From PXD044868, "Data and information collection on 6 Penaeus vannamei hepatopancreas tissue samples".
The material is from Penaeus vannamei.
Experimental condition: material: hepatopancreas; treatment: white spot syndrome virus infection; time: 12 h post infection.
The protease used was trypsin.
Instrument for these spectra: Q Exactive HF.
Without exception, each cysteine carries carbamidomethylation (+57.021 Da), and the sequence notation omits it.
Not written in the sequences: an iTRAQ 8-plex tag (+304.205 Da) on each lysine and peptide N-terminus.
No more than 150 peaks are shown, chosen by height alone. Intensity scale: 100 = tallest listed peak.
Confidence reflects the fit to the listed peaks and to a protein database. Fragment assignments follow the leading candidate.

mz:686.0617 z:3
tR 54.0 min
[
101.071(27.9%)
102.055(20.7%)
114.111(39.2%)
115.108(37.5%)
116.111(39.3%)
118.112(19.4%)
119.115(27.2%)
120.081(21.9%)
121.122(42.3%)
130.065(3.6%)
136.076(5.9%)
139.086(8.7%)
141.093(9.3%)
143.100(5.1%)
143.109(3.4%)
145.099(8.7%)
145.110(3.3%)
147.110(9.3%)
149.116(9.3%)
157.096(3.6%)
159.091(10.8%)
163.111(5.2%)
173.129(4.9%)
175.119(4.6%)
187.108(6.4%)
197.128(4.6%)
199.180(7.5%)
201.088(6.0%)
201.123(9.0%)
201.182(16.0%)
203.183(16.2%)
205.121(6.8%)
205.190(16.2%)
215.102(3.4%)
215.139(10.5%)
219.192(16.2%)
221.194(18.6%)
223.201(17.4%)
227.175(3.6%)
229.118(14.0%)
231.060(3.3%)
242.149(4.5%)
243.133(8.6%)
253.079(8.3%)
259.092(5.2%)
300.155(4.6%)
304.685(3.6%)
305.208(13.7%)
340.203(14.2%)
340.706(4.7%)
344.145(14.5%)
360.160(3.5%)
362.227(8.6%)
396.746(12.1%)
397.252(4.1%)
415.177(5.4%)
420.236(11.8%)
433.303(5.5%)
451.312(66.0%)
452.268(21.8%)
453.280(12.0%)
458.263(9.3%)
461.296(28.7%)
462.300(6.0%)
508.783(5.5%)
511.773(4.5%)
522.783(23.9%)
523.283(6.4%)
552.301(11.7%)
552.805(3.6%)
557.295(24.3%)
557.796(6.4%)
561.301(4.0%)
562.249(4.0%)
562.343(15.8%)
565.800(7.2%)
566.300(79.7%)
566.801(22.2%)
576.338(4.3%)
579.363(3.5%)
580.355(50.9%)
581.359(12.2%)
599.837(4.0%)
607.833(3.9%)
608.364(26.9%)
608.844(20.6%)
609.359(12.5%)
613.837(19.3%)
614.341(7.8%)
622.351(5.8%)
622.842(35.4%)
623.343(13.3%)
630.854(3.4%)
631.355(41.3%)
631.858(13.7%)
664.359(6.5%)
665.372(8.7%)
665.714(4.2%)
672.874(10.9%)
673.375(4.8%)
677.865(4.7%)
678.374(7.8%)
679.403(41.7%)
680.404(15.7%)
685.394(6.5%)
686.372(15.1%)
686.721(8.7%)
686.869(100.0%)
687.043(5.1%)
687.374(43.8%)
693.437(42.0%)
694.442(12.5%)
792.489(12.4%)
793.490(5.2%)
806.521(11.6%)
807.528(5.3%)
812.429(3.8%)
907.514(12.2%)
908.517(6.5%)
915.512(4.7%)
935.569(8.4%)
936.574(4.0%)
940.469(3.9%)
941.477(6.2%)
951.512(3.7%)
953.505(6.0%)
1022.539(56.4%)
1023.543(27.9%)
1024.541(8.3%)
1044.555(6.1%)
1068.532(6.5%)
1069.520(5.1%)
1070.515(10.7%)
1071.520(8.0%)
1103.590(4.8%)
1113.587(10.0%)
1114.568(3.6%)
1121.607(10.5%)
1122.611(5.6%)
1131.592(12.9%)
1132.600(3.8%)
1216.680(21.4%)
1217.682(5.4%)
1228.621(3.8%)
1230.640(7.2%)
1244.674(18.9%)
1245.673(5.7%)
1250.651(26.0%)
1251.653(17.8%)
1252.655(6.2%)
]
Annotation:
y1+ +K 451.31
y2+ +E 580.36
y3+ +L 693.44
y4+ +I 806.52
y5+ +E 935.57
b1+ +G 362.23
b2+ +V 461.30
b3+ +F 608.36
b4+ +A 679.40
b5+ +L 792.49
b6+ +D 907.51
b7+ +D 1022.54
b8+ +V 1121.61
b9+ +E 1250.65
y2-H2O+ 562.34
b8-H2O+ 1103.59
a2+ 433.30
internal ALD 300.16
internal LDD 344.15
internal ALDD 415.18
imm E 102.06
intact tag 305.21
reporter 114.11
reporter 115.11
reporter 116.11
reporter 118.11
reporter 119.12
reporter 121.12
b2+ isotope 462.30
y2+ isotope 581.36
b4+ isotope 680.40
y3+ isotope 694.44
b5+ isotope 793.49
y4+ isotope 807.53
b6+ isotope 908.52
y5+ isotope 936.57
b7+ isotope 1023.54
b7+ 2nd isotope 1024.54
b8+ isotope 1122.61
b9+ isotope 1251.65
b9+ 2nd isotope 1252.66
Likeliest peptide: GVFALDDVEILEK - 99%
Monoisotopic mass: 2055.1713 Da
Precursor mass error: -3.9 ppm
Bonds covered: 12 of 12